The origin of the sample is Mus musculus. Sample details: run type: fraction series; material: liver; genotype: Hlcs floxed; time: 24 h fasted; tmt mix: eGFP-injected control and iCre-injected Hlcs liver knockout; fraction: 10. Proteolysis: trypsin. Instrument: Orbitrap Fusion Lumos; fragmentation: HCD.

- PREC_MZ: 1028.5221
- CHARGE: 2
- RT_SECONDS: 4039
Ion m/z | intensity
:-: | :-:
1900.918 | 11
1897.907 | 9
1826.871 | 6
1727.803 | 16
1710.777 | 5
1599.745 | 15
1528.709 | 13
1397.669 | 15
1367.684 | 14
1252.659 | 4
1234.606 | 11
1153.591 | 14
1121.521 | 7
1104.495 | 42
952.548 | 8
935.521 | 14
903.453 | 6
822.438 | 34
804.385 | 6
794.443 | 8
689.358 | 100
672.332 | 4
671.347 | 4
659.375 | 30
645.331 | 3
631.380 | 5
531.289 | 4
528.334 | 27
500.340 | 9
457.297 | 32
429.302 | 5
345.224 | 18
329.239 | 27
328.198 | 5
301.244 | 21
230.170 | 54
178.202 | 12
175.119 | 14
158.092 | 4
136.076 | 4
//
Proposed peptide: [+229.1629]-VQAMYIW[+31.9898]VDGTGEGLR, probable
Mods: a TMT 6/10/11-plex tag on the N-terminus and dioxidation on W7
Molecular formula: C88[13C]4H143N22[15N]O28S
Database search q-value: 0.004
Protein match: Glutamine synthetase (Glul, P15105)
Protein positions: 26-41
Organism: Mus musculus
Neutral mass: 2055.030 Da
Order not fixed by the main ion series: G10-T11, G12-E13, G14-L15
Ion assignments: immonium Y (136.076); y1-NH3+ (158.092); y1+ (175.119); cleaved tag (230.170); a1+ (301.244); y3-NH3+ (328.198); b1+ (329.239); y3+ (345.224); a2+ (429.302); b2+ (457.297); a3+ (500.340); b3+ (528.334); y5+ (531.289); a4+ (631.380); b4+ (659.375); y7-H2O+ (671.347); y7-NH3+ (672.332); y7+ (689.358); a5+ (794.443); y8+ (804.385); b5+ (822.438); y9+ (903.453); b6+ (935.521); y10-NH3+ (1104.495); y10+ (1121.521); b7+ (1153.591); y11+ (1234.606); b8+ (1252.659); b9+ (1367.684); y12+ (1397.669); y13+ (1528.709); y14+ (1599.745); y15-NH3+ (1710.777); y15+ (1727.803)